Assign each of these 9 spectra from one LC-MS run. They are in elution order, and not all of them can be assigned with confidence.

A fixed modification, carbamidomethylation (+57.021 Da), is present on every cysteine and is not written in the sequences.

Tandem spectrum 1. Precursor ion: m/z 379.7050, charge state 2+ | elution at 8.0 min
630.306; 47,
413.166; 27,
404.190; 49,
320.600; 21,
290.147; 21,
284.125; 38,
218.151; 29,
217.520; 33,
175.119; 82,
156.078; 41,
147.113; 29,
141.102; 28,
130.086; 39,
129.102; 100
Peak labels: 147.11 is y(1) +K; 218.15 is y(2) +A; 630.31 is y(6); 129.10 is y(1)-H2O; 130.09 is y(1)-NH3; 284.13 is int. PAD; 413.17 is int. PADE
Candidate sequences: {"KPADEAK": "fairly confident"}
Monoisotopic mass: 757.3970 Da
Protein: Protein UshA [includes: UDP-sugar hydrolase and 5'-nucleotidase] (ushA, B4F1P5)
Order not shown by the fragments: P2-E5

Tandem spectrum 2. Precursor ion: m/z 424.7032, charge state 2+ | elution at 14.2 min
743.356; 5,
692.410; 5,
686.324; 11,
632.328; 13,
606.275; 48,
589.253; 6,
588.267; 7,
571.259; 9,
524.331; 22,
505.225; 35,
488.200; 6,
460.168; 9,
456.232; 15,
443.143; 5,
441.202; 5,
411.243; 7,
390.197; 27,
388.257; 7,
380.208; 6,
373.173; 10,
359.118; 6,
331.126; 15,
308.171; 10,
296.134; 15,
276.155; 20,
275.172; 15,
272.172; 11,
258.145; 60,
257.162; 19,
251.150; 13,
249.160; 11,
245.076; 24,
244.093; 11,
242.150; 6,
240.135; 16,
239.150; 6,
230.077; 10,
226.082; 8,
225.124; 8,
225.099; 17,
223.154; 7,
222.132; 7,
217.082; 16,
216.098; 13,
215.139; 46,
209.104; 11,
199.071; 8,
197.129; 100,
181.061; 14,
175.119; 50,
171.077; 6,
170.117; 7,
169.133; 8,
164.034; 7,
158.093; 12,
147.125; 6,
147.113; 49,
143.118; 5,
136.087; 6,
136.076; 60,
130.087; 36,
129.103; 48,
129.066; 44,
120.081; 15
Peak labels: 147.11 is y(1) +K; 276.16 is y(2) +E; 390.20 is y(3) +N; 505.23 is y(4) +D; 606.28 is y(5) +T; 129.10 is y(1)-H2O; 130.09 is y(1)-NH3; 258.15 is y(2)-H2O; 373.17 is y(3)-NH3; 488.20 is y(4)-NH3; 588.27 is y(5)-H2O; 225.12 is b(2)-H2O; 441.20 is b(4)-H2O; 215.14 is a(2); 359.12 is int. DNE
Candidate sequences: {"EITDNEK": "fairly confident"}
Monoisotopic mass: 847.3923 Da
Order not shown by the fragments: E1-I2
Probable co-eluting peptide: SQDEIQK (2+, m/z 424.21): 216.10 is b(2); 275.17 is y(2); 331.13 is b(3); 388.26 is y(3); 460.17 is b(4); 632.33 is y(5)

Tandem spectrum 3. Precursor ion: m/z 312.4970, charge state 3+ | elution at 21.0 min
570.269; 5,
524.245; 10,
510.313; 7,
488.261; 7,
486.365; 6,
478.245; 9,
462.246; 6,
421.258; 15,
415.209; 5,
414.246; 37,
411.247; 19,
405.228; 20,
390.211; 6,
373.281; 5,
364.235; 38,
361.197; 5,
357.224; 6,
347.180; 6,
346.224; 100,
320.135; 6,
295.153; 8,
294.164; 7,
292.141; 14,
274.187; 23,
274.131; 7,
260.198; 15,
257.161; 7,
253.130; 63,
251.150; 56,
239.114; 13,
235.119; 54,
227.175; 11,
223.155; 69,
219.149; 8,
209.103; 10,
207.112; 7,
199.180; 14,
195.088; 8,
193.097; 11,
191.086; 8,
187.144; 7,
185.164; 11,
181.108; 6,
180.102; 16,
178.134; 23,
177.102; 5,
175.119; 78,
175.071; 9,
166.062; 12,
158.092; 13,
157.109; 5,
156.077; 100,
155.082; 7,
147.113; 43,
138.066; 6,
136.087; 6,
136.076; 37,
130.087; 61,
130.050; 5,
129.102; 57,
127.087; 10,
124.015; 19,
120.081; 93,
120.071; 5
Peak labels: none
Candidate sequences: unassigned

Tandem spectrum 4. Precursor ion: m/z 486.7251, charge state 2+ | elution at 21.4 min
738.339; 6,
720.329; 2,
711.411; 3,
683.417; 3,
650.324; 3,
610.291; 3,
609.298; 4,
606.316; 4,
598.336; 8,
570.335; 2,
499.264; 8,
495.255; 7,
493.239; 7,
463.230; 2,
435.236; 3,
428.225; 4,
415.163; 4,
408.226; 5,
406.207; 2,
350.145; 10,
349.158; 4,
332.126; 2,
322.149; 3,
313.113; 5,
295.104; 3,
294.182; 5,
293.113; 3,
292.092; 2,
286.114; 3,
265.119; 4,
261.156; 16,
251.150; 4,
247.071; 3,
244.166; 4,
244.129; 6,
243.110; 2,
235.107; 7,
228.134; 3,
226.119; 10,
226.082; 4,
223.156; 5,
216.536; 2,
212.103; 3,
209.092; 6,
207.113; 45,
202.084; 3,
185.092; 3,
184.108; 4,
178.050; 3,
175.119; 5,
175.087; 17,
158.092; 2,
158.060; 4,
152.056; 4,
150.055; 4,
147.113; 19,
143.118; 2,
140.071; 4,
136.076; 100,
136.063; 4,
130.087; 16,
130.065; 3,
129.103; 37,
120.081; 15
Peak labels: 147.11 is y(1) +K; 261.16 is y(2) +N; 408.23 is y(3) +F; 495.26 is y(4) +S; 609.30 is y(5) +N; 738.34 is y(6) +E; 235.11 is b(2) +AY; 129.10 is y(1)-H2O; 130.09 is y(1)-NH3; 244.13 is y(2)-NH3; 720.33 is y(6)-H2O; 207.11 is a(2); 265.12 is int. YE-CO; 293.11 is int. YE; 120.08 is F immonium; 136.08 is Y immonium
Candidate sequences: {"AYENSFNK": "fairly confident"}
Monoisotopic mass: 971.4349 Da
Protein: Protein HflC (hflC, B4F269)
Order not shown by the fragments: A1-Y2

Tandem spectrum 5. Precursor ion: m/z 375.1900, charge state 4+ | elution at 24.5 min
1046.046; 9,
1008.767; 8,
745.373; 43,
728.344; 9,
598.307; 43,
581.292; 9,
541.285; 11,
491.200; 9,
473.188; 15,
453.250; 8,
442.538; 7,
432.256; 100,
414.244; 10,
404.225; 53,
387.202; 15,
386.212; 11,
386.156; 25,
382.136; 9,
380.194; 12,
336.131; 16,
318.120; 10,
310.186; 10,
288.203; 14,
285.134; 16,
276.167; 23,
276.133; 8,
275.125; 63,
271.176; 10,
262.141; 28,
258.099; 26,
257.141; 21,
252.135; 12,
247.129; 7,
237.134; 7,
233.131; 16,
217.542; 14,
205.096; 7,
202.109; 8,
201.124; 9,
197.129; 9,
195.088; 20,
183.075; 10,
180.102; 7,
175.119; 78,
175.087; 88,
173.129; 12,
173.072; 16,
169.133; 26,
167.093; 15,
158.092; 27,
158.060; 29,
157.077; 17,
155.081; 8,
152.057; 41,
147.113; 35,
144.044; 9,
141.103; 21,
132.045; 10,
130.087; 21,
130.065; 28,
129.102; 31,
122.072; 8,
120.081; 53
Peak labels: none
Candidate sequences: no reliable match

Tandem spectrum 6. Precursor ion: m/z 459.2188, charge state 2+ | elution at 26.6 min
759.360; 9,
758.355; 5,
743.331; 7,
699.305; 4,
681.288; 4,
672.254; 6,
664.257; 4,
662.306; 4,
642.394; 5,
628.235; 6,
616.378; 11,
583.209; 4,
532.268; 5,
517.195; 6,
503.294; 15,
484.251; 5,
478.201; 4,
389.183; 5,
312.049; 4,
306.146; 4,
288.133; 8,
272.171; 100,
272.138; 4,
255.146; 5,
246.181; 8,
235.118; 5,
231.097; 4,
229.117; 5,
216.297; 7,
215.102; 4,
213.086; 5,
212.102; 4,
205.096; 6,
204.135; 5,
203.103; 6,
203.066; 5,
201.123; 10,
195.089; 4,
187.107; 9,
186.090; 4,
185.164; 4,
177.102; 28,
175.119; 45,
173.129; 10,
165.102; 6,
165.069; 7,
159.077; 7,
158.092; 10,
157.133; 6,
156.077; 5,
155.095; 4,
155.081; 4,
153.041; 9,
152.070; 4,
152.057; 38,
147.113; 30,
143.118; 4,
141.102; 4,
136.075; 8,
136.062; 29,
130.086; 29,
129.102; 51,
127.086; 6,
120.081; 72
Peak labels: none
Candidate sequences: unknown

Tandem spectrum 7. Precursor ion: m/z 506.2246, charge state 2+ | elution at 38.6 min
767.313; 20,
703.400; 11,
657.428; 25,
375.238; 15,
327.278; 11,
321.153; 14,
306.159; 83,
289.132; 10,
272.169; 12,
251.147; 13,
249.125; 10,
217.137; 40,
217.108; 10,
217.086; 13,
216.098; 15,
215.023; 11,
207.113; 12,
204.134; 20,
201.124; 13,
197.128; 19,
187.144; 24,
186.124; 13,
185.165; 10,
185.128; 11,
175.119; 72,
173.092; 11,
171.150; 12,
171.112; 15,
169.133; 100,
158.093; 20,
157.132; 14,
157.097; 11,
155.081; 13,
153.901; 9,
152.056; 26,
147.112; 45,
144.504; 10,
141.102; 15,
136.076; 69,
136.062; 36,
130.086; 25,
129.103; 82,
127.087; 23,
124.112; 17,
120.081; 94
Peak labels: none
Candidate sequences: not identified

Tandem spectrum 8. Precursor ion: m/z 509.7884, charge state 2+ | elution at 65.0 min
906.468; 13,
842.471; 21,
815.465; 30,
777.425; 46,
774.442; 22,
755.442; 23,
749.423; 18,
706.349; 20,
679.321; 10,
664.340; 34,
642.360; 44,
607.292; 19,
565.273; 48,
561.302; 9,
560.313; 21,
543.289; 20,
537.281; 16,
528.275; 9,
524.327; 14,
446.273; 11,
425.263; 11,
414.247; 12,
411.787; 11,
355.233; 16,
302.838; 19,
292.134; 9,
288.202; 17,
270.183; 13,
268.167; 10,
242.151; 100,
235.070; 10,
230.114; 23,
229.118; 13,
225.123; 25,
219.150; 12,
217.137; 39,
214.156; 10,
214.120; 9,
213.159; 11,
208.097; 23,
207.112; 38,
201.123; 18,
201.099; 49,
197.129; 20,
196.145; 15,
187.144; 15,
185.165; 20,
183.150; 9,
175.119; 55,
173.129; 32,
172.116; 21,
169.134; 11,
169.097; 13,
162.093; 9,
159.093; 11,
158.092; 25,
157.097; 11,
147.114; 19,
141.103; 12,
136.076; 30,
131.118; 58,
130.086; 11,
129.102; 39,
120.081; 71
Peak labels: 175.12 is y(1) +R; 664.34 is y(5); 777.43 is y(6) +I; 242.15 is b(2) +QL; 355.23 is b(3) +I; 158.09 is y(1)-NH3; 225.12 is b(2)-NH3; 214.16 is a(2); 136.08 is Y immonium
Candidate sequences: {"QLIYPQTR": "doubtful", "MLTINATVR": "doubtful"}

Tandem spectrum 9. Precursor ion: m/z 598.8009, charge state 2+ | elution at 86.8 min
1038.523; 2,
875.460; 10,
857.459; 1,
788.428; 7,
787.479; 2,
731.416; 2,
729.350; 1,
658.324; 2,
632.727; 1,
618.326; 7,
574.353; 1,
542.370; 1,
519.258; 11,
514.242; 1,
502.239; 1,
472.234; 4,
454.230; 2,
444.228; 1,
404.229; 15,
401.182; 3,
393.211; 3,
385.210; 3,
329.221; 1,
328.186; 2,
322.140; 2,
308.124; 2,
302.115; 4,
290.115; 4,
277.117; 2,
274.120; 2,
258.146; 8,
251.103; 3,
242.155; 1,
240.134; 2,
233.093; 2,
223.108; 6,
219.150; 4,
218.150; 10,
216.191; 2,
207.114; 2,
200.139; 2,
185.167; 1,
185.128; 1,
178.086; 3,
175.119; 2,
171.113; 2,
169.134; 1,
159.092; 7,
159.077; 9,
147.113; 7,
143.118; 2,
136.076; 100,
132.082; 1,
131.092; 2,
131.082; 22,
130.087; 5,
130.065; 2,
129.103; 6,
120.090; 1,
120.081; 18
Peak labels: none
Candidate sequences: no reliable match

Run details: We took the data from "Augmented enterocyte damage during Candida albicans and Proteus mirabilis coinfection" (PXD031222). The study's record names Candida albicans and Proteus mirabilis HI4320. Recorded for this sample: strain: HI4320; medium: KBM cell culture medium; treatment: none (unconditioned medium); time: 5 h. Digestion enzyme: trypsin. For these measurements the instrument was Q Exactive HF.